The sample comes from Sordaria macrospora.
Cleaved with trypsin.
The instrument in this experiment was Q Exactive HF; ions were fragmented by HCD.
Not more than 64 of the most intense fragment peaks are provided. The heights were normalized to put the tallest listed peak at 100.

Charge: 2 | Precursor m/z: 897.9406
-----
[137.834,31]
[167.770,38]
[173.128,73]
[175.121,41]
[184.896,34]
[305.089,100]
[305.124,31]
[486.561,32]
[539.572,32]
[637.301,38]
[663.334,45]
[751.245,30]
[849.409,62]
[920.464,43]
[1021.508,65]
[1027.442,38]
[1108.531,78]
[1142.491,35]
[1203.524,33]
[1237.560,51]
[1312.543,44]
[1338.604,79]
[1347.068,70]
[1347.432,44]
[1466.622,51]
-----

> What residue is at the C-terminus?
Arginine [R].

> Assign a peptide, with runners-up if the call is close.
SIQQTESTAWSGVSSAR
Reliability: 99%

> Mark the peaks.
a2 = 173.128, y1 = 175.121, y7 = 663.334, y8 = 849.409, y9 = 920.464, y10 = 1021.508, y11 = 1108.531, y12 = 1237.560, y13 = 1338.604

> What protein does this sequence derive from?
DUF6314 domain-containing protein (SMACR_01467, A0A8S8ZS00), residues 489 to 505.